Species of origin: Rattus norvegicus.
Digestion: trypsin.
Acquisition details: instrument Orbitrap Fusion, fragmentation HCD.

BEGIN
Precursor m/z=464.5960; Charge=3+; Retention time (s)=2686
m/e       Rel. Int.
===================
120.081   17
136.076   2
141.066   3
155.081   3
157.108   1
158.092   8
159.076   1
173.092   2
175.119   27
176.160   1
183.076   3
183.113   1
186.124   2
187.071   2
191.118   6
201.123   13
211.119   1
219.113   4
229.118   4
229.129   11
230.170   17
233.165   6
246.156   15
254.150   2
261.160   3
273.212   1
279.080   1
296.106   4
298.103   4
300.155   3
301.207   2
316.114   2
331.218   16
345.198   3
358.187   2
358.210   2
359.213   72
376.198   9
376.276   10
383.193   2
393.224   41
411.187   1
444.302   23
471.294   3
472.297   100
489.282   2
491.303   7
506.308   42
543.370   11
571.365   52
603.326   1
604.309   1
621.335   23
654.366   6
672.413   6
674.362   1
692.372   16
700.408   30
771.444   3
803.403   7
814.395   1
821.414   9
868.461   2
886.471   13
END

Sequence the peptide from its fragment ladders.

The neutral mass is 1390.766 Da for the 3+ precursor at m/z 464.5960.

y ions read from the C-terminal end; the starting point is water plus a proton (19.018):
y1 175.119: +156.101 = R
y2 246.156: +71.037 = A
y3 393.224: +147.068 = F
y4 506.308: +113.084 = L/I
y5 621.335: +115.027 = D
y6 692.372: +71.037 = A
y7 821.414: +129.042 = E
The last y ion falls 570.36 short of MH+, which corresponds to a gap of unknown composition

b fragments, read from the N-terminus, starting with one proton (1.007):
b1 359.213: +358.206 = E with the terminal +229.16
b2 472.297: +113.084 = L/I
b3 571.365: +99.068 = V
b4 700.408: +129.043 = E
b5 771.444: +71.036 = A
b6 886.471: +115.027 = D

The assignment is [TMT6plex]-ELVEADLFAR, and calculation gives its mass as 1390.766 Da. Note that the steps do not separate L from I.

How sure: firm
Identified fragments: imm F = 120.081, y(1)-H2O = 157.108, y(1)-NH3 = 158.092, internal AD-CO = 159.076, y(1) = 175.119, internal AD = 187.071, internal FA-CO = 191.118, internal VE-CO = 201.123, internal FA = 219.113, internal VE = 229.118, y(2)-NH3 = 229.129, intact tag = 230.170, internal LF-CO = 233.165, y(2) = 246.156, internal LF = 261.160, internal EAD-H2O = 298.103, internal VEA = 300.155, internal EAD = 316.114, a(1) = 331.218, b(1) = 359.213, y(3)-NH3 = 376.198, y(3) = 393.224, a(2) = 444.302, b(2) = 472.297, y(4)-NH3 = 489.282, y(4) = 506.308, a(3) = 543.370, b(3) = 571.365, y(5)-H2O = 603.326, y(5)-NH3 = 604.309, y(5) = 621.335, a(4) = 672.413, y(6)-H2O = 674.362, y(6) = 692.372, b(4) = 700.408, b(5) = 771.444, y(7)-H2O = 803.403, y(7) = 821.414, b(6)-H2O = 868.461, b(6) = 886.471